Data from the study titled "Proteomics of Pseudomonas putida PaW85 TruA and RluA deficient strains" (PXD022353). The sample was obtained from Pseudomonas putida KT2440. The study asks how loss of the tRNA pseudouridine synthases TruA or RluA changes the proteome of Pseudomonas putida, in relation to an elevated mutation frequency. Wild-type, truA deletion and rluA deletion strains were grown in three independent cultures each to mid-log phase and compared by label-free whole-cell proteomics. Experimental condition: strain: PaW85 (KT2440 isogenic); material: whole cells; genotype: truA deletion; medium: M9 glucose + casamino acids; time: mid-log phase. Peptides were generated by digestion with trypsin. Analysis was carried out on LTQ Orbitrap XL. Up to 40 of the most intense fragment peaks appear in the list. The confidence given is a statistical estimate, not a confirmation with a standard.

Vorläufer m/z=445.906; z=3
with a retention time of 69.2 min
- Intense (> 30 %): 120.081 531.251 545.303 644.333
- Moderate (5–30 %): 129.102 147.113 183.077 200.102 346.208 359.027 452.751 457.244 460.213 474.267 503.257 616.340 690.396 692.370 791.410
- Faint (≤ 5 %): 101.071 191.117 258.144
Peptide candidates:
1. SRSEALFAQAQK, 99%
Calculated monoisotopic mass: 1334.6943 Da; Explained intensity: 89%; Protein match: Glutamate-1-semialdehyde 2,1-aminomutase (hemL, Q88DP0); Location: 2-13; Taxon: Pseudomonas putida; Neutral mass: 1334.696 Da
Ions assigned: 101.071 Q immonium; 120.081 F immonium; 129.102 y1-H2O; 147.113 y1; 200.102 int. AQ; 258.144 y2-NH3; 346.208 y3; 457.244 y4-NH3; 460.213 b4; 474.267 y4; 503.257 a5; 531.251 b5; 545.303 y5; 616.340 a6; 644.333 b6; 692.370 y6; 791.410 b7